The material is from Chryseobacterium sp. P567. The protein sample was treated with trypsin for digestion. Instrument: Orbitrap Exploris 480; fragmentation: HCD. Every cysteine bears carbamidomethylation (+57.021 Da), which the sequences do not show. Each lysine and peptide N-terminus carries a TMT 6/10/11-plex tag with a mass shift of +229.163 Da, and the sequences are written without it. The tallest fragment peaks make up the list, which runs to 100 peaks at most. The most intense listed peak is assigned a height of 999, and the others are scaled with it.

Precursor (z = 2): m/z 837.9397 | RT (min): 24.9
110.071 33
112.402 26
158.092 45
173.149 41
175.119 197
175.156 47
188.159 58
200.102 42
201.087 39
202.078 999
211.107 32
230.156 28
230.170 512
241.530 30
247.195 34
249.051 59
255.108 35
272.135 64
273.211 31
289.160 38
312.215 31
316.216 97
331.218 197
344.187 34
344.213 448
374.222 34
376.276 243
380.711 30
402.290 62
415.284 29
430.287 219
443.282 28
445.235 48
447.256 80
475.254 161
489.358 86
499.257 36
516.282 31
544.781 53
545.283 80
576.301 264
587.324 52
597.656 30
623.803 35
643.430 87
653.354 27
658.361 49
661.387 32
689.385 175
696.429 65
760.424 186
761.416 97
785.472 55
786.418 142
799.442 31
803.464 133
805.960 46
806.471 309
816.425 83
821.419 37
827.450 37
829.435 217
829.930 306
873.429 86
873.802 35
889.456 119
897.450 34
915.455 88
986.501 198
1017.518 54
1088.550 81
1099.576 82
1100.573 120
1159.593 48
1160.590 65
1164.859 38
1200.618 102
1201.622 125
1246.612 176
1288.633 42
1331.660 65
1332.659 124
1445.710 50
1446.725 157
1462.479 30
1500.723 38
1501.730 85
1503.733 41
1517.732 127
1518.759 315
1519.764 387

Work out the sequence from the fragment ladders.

Precursor neutral mass is 1673.865 Da (m/z 837.9397, charge state 2+).

y series from the C-terminal end, starting value H2O + H+ (19.018):
y1 175.119: +156.101 = R
y2 289.160: +114.041 = N
y4 516.282: +227.122 = a gap that fits A + R, or L/I + N, or Q + V (order open)
y5 587.324: +71.042 = A
y6 658.361: +71.037 = A
y7 786.418: +128.057 = Q
y8 915.455: +129.037 = E
y9 986.501: +71.046 = A
y10 1099.576: +113.075 = L/I
y11 1200.618: +101.042 = T
y12 1331.660: +131.042 = M
End of the y ladder to MH+: 343.21 = N with the terminal +229.16

b ions in order from the N-terminus, measured from a proton (1.007):
b1 344.213: +343.206 = N with the terminal +229.16
b2 475.254: +131.041 = M
b3 576.301: +101.047 = T
b4 689.385: +113.084 = L/I
b5 760.424: +71.039 = A
b6 889.456: +129.032 = E
b7 1017.518: +128.062 = Q
b8 1088.550: +71.032 = A
b9 1159.593: +71.043 = A

So far the sequence reads NMTLAEQAA{227.122}NR, with masses in place of the unread parts. L = Leu or Ile.

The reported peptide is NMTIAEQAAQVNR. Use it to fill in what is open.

- QV: calculated 227.127, observed 227.122
Calculated mass 1673.872 Da; observed 1673.865 Da.

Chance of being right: 0.99
Peak labels: 158.092 y1-NH3, 175.119 y1, 230.170 tag ion, 272.135 y2-NH3, 289.160 y2, 316.216 a1, 344.213 b1, 447.256 a2, 475.254 b2, 499.257 y4-NH3, 516.282 y4, 576.301 b3, 587.324 y5, 658.361 y6, 661.387 a4, 689.385 b4, 760.424 b5, 786.418 y7, 829.435 p-NH3 2+, 829.930 p-NH3 2+ isotope, 889.456 b6, 897.450 y8-H2O, 915.455 y8, 986.501 y9, 1017.518 b7, 1088.550 b8, 1099.576 y10, 1159.593 b9, 1160.590 b9 isotope, 1200.618 y11, 1201.622 y11 isotope, 1331.660 y12